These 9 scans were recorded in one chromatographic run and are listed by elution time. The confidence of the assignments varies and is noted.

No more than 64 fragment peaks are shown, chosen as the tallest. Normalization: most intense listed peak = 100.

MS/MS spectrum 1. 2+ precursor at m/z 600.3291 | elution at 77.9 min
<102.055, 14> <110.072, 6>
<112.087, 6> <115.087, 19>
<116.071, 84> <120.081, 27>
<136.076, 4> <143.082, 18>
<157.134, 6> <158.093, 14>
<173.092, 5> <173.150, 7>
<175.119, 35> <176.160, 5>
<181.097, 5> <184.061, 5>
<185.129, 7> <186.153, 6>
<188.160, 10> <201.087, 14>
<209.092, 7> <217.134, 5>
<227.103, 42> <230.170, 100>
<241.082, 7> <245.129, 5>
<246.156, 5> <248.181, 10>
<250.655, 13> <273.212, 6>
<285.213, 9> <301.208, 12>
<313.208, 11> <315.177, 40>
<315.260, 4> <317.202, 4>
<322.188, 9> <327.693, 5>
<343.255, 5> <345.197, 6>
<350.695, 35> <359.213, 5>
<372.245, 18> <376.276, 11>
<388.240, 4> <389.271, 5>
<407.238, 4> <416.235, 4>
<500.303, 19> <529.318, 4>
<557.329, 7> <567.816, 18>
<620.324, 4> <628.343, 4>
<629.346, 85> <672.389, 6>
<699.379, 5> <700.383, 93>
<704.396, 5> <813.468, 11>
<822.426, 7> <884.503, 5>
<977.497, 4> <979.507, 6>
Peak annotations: y1 116.071 | b1 301.208 | b2 372.245 | b3 500.303 | b4 629.346 | b5 700.383 | b6 813.468 | b7 884.503 | y2-18 227.103 | a1 273.212 | a5 672.389 | imm(E) 102.055 | whole tag 230.170
Possible sequences:
1. [TMT6plex]-AAQEAIAAEP (prob. 0.95)

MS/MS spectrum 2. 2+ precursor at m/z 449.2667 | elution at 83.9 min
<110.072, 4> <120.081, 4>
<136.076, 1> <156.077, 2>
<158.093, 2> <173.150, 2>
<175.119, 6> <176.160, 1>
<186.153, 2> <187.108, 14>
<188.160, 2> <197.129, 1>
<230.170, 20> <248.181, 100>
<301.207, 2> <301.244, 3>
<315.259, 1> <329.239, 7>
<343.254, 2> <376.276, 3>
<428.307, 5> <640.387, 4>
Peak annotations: none made
Possible sequences: no confident match

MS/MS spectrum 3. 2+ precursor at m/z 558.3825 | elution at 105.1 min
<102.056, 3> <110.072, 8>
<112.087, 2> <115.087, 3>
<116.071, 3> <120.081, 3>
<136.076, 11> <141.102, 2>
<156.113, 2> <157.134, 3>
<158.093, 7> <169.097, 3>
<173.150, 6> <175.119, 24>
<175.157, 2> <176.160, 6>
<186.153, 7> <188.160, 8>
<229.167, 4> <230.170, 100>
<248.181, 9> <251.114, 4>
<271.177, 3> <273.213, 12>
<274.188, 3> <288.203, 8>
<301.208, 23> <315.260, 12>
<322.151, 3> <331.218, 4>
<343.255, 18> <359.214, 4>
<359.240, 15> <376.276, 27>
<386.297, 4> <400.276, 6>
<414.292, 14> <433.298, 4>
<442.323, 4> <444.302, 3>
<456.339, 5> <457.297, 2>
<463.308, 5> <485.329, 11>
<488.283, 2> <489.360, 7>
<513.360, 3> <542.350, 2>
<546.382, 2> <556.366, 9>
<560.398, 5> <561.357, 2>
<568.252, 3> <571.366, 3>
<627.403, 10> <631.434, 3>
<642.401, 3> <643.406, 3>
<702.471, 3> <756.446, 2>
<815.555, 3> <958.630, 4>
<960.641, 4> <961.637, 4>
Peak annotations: y1 376.276 | y2 489.360 | y3 560.398 | y4 631.434 | y5 702.471 | y6 815.555 | b1 301.208 | b2 414.292 | b3 485.329 | b4 556.366 | b5 627.403 | a1 273.213 | a2 386.297 | whole tag 230.170
Possible sequences:
1. [TMT6plex]-AIAAALK[TMT6plex] (prob. 0.65)
2. [TMT6plex]-ALAAALK[TMT6plex] (prob. 0.15)
The I/L forms fit the peaks equally well.

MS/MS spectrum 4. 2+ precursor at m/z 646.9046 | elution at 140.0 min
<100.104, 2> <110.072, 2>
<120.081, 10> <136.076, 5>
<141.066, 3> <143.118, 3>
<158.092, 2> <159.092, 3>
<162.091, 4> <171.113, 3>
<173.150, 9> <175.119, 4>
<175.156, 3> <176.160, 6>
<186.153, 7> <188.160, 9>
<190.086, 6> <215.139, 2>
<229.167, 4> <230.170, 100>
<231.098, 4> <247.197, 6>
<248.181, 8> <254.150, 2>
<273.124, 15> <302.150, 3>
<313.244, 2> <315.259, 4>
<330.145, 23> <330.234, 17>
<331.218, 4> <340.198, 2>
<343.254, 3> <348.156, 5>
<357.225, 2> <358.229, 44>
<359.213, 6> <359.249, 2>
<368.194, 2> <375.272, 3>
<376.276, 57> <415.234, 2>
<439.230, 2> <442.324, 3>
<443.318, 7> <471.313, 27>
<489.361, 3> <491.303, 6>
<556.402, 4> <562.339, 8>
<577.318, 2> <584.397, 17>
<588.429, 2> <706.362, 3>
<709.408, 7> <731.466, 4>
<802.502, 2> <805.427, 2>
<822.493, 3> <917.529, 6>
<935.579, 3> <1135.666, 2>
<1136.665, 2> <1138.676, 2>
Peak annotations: y1 376.276 | y2 491.303 | y4 709.408 | y5 822.493 | b1 343.254 | b3 471.313 | b4 584.397 | b6 802.502 | b7 917.529 | y1-17 359.249 | a1 315.259 | a3 443.318 | a4 556.402 | imm(F) 120.081 | whole tag 230.170
Possible sequences:
1. [TMT6plex]-LAGLAFDK[TMT6plex] (prob. 0.35)
2. [TMT6plex]-LAGLFADK[TMT6plex] (prob. 0.20)
The order of two neighbouring residues is in doubt.

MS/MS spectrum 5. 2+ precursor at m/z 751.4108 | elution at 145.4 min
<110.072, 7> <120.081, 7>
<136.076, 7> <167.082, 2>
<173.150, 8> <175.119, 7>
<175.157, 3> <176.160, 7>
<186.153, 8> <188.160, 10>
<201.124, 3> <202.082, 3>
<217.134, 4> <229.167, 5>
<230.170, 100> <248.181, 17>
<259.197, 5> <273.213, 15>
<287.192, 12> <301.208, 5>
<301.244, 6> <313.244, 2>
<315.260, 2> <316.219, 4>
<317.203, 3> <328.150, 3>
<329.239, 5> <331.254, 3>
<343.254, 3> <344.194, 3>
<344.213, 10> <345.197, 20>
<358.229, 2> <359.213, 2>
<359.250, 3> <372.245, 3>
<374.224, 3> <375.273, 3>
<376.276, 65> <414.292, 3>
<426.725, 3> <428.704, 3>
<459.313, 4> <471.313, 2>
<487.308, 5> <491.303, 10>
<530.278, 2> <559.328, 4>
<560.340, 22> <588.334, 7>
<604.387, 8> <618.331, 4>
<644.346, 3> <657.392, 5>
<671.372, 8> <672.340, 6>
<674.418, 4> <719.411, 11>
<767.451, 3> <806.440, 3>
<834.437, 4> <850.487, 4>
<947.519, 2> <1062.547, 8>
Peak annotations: y1 376.276 | y2 491.303 | y3 604.387 | y4 767.451 | b1 287.192 | b2 344.213 | b4 588.334 | y1-17 359.250 | y5-64 850.487 | b5-64 671.372 | b6-64 834.437 | b7-64 947.519 | b8-64 1062.547 | a1 259.197 | a2 316.219 | a4 560.340 | p-64(2+) 719.411 | imm(F) 120.081 | imm(Y) 136.076 | whole tag 230.170
Possible sequences:
1. [TMT6plex]-GGPFM[Oxidation]YIDK[TMT6plex] (prob. 0.95)

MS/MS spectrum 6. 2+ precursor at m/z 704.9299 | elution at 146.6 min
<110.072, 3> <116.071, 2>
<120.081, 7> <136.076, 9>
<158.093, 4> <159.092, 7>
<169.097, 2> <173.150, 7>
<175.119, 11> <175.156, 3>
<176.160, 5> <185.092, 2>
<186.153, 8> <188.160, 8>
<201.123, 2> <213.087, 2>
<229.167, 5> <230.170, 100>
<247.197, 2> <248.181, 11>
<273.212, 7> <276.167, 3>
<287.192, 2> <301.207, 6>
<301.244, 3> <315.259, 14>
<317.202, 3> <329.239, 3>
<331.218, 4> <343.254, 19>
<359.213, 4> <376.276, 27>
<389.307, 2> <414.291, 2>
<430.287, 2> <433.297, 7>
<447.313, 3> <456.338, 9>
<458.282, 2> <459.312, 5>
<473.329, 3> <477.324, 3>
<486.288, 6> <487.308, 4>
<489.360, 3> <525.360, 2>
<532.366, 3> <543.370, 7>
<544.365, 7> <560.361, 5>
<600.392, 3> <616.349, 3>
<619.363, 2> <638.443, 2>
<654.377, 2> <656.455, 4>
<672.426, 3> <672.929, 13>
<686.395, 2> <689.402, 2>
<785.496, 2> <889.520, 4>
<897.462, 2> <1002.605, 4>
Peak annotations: y1 376.276 | b1 343.254 | b2 456.338 | b3 543.370 | b4 656.455 | b5 785.496 | y2-64 459.312 | y3-64 560.361 | y4-64 689.402 | y6-64 889.520 | y7-64 1002.605 | b3-18 525.360 | b4-18 638.443 | a1 315.259 | p-64(2+) 672.929 | whole tag 230.170
Possible sequences:
1. [TMT6plex]-LLSLETM[Oxidation]K[TMT6plex] (prob. 0.80)

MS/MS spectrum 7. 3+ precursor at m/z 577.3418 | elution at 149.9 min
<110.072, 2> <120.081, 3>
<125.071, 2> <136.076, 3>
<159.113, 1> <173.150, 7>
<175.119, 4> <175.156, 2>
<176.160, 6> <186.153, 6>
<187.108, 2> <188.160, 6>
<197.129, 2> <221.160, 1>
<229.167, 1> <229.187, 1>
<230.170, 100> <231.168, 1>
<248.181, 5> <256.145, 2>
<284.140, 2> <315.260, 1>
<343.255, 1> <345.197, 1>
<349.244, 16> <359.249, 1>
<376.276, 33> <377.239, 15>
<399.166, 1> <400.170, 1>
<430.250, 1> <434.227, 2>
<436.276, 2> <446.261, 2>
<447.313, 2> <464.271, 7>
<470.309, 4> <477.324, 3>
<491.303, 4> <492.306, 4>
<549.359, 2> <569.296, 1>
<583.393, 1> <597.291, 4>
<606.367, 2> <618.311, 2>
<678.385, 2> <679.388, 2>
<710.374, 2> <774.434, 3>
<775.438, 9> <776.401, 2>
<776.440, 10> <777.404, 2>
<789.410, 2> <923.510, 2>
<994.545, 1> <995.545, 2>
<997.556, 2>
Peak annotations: none made
Possible sequences: no peptide assigned

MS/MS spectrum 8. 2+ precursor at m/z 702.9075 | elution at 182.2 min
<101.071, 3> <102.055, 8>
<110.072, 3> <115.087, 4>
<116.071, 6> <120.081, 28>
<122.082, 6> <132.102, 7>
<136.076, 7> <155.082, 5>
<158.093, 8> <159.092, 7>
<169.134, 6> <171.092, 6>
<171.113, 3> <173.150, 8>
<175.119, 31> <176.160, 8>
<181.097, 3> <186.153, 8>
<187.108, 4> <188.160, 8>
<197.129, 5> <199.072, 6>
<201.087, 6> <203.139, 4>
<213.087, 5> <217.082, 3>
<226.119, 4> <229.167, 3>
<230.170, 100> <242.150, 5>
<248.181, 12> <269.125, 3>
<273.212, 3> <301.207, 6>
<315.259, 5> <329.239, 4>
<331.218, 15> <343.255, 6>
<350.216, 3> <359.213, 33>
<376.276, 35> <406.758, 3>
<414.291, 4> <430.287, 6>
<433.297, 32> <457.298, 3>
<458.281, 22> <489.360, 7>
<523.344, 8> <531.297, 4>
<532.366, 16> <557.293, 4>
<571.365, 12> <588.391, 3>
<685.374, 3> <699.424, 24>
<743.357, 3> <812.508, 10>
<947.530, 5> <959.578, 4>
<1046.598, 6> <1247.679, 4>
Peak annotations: y1 175.119 | y8 947.530 | y9 1046.598 | b1 359.213 | b2 458.281 | b3 571.365 | b4 699.424 | b5 812.508 | b6 959.578 | y1-17 158.093 | a1 331.218 | a2 430.287 | imm(Q) 101.071 | imm(E) 102.055 | imm(F) 120.081 | whole tag 230.170
Possible sequences:
1. [TMT6plex]-EVLQLFAAER (prob. 0.95)

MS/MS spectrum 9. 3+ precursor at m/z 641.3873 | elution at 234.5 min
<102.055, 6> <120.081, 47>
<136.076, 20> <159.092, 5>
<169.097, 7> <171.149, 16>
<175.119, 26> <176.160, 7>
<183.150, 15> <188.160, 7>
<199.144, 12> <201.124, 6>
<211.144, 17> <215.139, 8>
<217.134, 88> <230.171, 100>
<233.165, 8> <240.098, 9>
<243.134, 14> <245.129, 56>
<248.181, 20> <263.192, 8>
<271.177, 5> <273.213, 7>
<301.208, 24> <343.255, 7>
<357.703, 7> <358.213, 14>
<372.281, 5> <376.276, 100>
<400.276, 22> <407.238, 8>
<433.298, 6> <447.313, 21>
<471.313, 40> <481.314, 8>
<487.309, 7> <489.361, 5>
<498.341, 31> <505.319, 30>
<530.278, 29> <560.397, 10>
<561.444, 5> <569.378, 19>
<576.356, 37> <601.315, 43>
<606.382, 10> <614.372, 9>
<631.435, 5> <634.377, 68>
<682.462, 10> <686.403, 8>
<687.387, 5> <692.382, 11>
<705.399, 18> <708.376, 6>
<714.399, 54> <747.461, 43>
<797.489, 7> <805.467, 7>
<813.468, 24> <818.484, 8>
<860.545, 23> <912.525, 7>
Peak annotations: y1 376.276 | y2 505.319 | y3 576.356 | y4 705.399 | y5 818.484 | b1 301.208 | b2 400.276 | b3 471.313 | b4 634.377 | b5 747.461 | b6 860.545 | y2-18 487.309 | y4-18 687.387 | a1 273.213 | a2 372.281 | a4 606.382 | int LPF 358.213 | imm(E) 102.055 | imm(F) 120.081 | imm(Y) 136.076 | whole tag 230.171
Possible sequences:
1. [TMT6plex]-AVAYLLPFLEAEK[TMT6plex] (prob. 0.99)

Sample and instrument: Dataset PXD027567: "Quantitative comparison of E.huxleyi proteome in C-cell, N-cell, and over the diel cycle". The sample was obtained from Emiliania huxleyi. enzyme=trypsin. How were the spectra acquired? On Q Exactive HF, using HCD.